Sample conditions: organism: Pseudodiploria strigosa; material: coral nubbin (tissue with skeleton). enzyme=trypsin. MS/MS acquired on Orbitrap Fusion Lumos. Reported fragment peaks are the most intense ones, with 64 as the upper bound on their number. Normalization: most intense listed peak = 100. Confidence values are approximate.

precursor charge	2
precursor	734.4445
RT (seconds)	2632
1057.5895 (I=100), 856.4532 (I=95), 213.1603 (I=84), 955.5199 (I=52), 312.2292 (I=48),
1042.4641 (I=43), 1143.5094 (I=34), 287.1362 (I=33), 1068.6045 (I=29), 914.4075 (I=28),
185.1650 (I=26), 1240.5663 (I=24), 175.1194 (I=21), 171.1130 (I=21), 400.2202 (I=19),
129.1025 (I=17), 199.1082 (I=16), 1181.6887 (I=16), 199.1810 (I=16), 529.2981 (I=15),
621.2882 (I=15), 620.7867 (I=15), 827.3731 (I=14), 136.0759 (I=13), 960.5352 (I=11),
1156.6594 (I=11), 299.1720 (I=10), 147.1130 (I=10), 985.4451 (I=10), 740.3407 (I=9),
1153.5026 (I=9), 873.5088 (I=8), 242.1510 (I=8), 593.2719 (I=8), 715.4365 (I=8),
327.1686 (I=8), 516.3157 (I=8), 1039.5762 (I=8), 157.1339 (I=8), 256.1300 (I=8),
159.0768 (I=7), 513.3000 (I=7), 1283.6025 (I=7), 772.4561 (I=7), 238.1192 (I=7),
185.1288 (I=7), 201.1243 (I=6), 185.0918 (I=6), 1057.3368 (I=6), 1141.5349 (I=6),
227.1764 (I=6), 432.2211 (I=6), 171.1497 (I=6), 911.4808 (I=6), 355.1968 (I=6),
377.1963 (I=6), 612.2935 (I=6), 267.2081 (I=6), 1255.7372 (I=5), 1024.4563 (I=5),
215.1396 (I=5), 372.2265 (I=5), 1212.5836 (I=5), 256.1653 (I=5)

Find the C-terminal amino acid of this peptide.
Residue: lysine (K).

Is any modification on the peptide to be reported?
No modifications to list.

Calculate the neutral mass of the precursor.
1466.874 Da, found by subtracting 1.00728 from the m/z and multiplying the difference by 2.

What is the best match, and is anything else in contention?
VLVVPSTGPTASIVK
How sure: 99%

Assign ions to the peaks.
y1 (147.1130) | y7 (715.4365) | y8 (772.4561) | y9 (873.5088) | y10 (960.5352) | y11 (1057.5895) | y11(2+) (529.2981) | y12 (1156.6594) | y13 (1255.7372) | b2 (213.1603) | b3 (312.2292) | y1-H2O (129.1025) | y11-H2O (1039.5762) | a2 (185.1650) | internal TGP-H2O (238.1192) | internal TGP (256.1300) | internal GPTA (327.1686)

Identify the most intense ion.
The ion y11 accounts for m/z 1057.5895: the last 11 residues (PSTGPTASIVK), charge 1+.

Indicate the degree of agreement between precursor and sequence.
The expected m/z is 734.4427, making the error +2.5 ppm.